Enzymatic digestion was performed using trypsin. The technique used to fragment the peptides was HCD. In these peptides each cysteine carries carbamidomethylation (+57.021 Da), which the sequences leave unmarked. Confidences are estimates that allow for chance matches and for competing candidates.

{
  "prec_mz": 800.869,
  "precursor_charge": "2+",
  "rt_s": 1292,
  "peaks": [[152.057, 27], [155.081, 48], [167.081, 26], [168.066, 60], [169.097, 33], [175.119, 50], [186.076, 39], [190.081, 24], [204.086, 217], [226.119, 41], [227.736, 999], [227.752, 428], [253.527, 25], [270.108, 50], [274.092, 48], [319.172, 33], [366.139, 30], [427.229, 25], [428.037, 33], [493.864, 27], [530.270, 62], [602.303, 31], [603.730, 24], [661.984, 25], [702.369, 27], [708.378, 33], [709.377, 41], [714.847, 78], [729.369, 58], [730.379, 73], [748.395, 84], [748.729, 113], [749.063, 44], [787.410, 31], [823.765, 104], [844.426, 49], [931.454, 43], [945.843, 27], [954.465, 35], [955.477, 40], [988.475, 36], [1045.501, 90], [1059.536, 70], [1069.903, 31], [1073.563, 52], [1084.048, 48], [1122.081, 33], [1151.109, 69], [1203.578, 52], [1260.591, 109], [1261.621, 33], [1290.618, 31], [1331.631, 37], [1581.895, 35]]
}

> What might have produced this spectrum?
DGPAGGTGGSGGPGGSLGSR
Confidence: confident, 99%

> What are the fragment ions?
y(1) at 175.119 | b(3) at 270.108 | y(3) at 319.172 | y(18)^2 at 714.847 | y(8) at 730.379 | y(9) at 787.410 | y(10) at 844.426 | y(11) at 931.454 | y(12) at 988.475 | y(13) at 1045.501 | y(15) at 1203.578 | y(16) at 1260.591 | y(17) at 1331.631

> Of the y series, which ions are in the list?
y1, y3, y8, y9, y10, y11, y12, y13, y15, y16, y17 and y18.

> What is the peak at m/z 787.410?
The peak at m/z 787.410 is y(9): the last 9 residues (GPGGSLGSR), charge 1+.